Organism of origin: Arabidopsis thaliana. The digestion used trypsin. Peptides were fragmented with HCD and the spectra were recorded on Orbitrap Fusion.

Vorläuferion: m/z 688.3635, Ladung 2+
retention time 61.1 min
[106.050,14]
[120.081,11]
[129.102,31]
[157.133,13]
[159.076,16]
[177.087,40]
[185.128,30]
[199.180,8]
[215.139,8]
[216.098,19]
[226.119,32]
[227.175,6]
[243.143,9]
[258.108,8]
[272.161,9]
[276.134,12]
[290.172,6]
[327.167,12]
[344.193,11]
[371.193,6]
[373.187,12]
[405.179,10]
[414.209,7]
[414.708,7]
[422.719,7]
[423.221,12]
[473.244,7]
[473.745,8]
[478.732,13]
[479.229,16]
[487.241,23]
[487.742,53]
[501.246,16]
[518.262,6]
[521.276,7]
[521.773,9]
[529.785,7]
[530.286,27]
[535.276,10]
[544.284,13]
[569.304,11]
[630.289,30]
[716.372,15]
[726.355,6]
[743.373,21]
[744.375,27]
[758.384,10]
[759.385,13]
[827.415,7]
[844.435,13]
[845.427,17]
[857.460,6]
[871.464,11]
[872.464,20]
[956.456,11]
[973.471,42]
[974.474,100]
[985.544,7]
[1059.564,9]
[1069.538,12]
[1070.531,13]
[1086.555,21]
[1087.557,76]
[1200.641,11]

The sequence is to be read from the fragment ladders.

For the precursor at m/z 688.3635 in charge state 2+, the neutral mass is 1374.712 Da.

Starting from water plus a proton (19.018), the y series reads from the C-terminus:
y1 106.050: +87.032 = S
y2 177.087: +71.037 = A
y3 290.172: +113.085 = L/I
Last y ion to whole peptide (MH+): 1085.55 = residues not identified by this step

b ladder, starting at 1.007 for a proton, read from the N-terminus:
b2 216.098: +215.091 = a gap (could be N + T, or Q + S, in either order)
b3 344.193: +128.095 = K
b5 569.304: +225.111 = a gap (could be P + Q, in either order)
b6 716.372: +147.068 = F
b7 844.435: +128.063 = Q
b8 973.471: +129.036 = E
b9 1086.555: +113.084 = L/I
Remainder from the last b ion to MH+ minus water: 271.15 = residues not identified by this step

From these steps alone: [215.091 Da]K[225.111 Da]FQELLAS. Each L may be isoleucine.

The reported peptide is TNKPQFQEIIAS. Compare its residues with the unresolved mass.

Gap 215.091 -> TN (215.091)
Gap 225.111 -> PQ (225.111)
The whole peptide comes to 1374.714 Da, against 1374.712 measured.

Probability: 99%
Labelled peaks: 106.050 -> y1; 120.081 -> Imm-F; 159.076 -> y2-H2O; 177.087 -> y2; 216.098 -> b2; 272.161 -> y3-H2O; 290.172 -> y3; 327.167 -> b3-NH3; 344.193 -> b3; 371.193 -> QEI internal; 373.187 -> PQF internal; 405.179 -> FQE internal; 414.209 -> b7-NH3++; 414.708 -> b7-NH3++ 13C; 422.719 -> b7++; 478.732 -> b8-NH3++; 487.241 -> b8++; 501.246 -> PQFQ internal; 518.262 -> FQEI internal; 569.304 -> b5; 630.289 -> PQFQE internal; 716.372 -> b6; 743.373 -> PQFQEI internal; 844.435 -> b7; 956.456 -> b8-NH3; 973.471 -> b8; 1069.538 -> b9-NH3; 1086.555 -> b9